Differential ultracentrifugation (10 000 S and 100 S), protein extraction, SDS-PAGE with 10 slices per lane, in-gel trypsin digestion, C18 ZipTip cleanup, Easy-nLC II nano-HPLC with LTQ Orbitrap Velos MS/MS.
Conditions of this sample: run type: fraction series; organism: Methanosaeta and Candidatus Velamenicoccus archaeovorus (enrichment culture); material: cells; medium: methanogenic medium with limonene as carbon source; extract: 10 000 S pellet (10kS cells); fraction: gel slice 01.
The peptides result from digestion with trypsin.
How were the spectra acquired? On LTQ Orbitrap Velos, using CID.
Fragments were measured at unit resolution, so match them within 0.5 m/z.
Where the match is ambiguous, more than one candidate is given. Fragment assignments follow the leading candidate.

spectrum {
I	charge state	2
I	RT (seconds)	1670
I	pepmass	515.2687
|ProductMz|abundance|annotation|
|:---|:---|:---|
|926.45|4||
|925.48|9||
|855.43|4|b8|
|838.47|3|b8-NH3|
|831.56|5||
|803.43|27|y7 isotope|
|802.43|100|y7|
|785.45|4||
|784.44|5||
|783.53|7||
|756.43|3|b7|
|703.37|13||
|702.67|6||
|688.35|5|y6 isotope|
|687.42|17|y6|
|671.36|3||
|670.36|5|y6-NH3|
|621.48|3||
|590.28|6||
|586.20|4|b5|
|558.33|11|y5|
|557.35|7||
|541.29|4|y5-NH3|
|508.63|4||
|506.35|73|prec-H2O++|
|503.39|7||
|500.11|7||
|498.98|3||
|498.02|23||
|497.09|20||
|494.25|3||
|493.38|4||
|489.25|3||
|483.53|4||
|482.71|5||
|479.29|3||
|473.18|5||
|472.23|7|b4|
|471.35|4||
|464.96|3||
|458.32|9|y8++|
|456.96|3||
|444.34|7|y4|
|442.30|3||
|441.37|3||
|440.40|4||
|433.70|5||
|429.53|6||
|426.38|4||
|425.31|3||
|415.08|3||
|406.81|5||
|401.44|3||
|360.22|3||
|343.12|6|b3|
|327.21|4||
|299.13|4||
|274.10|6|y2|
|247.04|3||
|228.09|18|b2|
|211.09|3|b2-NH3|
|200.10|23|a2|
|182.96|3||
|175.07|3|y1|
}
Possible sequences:
#1 NLDENGIVR - near certain
Elemental formula: C42H72N14O16
Monoisotopic mass: 1028.5251 Da
Mass error: -2.2 ppm
Explained intensity: 60%
Bond coverage: 7 of 8
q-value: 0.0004
Observed mass: 1028.523 Da